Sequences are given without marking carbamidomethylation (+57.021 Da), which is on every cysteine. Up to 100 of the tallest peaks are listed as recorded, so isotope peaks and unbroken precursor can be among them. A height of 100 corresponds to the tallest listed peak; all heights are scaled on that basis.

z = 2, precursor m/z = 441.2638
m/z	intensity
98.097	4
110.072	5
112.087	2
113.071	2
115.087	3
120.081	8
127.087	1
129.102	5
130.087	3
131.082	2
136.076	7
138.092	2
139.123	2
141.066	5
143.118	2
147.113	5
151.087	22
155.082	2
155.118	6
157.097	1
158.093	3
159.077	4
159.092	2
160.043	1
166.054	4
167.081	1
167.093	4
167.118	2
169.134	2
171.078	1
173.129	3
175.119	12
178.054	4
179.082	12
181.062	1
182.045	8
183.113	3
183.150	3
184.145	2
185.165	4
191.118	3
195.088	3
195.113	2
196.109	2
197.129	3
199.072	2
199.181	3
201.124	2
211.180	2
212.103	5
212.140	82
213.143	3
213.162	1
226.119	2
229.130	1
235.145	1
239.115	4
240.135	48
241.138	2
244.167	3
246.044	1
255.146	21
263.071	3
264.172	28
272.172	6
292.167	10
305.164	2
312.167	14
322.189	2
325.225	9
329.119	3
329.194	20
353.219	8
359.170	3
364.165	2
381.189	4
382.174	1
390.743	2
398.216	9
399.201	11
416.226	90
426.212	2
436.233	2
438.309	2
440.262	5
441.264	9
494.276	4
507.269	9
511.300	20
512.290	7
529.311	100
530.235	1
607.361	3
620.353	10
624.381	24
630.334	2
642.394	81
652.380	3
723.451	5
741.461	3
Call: GT[-18.0106]VLLSGPR, 0.70
Neutral mass: 880.513 Da
Fragment ions:
ion	m/z
immonium R-NH3	112.087
a2	113.071
internal GP-CO	127.087
b2	141.066
internal GP	155.082
internal T[-18.0106]V-CO	155.118
y1-NH3	158.093
internal LS-CO	173.129
y1	175.119
internal T[-18.0106]V	183.113
internal VL-CO	185.165
internal LS	201.124
a3	212.140
a3 isotope	213.143
internal VL	213.162
b3	240.135
b3 isotope	241.138
y2-NH3	255.146
y2	272.172
y3-NH3	312.167
a4	325.225
y3	329.194
b4	353.219
y4-H2O	398.216
y4-NH3	399.201
y4	416.226
precursor^2	441.264
y5-H2O	511.300
y5	529.311
y6-H2O	624.381
y6	642.394
y7-H2O	723.451
y7	741.461

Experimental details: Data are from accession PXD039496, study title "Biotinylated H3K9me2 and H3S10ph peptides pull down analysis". Source organism: Mus musculus. Recorded for this sample: strain: EGFP-SSC cell line; material: spermatogonial stem cell lysate; treatment: H3K9me2 peptide bait; time: 48 h differentiation co-culture; extract: biotin-streptavidin peptide pull-down, on-bead digest. Peptides were produced with trypsin as the protease. The instrument was Orbitrap Fusion Lumos. Where isotope peaks gave a fragment's charge, it was converted to its singly charged m/z.